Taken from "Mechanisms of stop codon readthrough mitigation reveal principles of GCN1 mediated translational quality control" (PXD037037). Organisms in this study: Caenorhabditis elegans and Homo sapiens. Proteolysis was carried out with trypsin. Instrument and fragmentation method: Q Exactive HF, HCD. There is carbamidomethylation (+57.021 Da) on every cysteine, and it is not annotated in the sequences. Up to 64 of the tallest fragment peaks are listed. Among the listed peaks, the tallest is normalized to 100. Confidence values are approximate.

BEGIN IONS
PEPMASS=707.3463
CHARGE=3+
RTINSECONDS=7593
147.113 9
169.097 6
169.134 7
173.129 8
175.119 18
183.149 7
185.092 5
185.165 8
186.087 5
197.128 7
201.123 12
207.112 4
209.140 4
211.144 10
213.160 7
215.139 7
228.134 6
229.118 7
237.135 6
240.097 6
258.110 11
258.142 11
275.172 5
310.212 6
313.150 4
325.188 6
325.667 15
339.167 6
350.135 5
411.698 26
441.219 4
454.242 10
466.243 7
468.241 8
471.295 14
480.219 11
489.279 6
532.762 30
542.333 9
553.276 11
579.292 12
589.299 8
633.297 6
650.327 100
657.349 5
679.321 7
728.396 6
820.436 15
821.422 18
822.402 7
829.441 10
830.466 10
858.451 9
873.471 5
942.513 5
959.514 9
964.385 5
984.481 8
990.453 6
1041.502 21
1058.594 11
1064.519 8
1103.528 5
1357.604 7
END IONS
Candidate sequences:
* DNIHVEIYGMQGIPSGAYR - 99%
Modified residues: none
Elemental formula: C93H142N26O29S
Precursor error: +0.7 ppm
Share of listed intensity explained: 38%
Cleavages seen: 11 of 18
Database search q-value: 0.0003
Residues whose order the peaks leave open: D1-H4, E6-I7, M10-Q11, G16-Y18
Matched peaks: 650.33 y6, 1041.50 b9, 821.42 b7, 175.12 y1, 325.67 y6++, 820.44 y8, 579.29 b5, 480.22 b4, 553.28 y5, 984.48 b8, 679.32 b12++, 466.24 y4, 633.30 y6-NH3, 313.15 int PSGA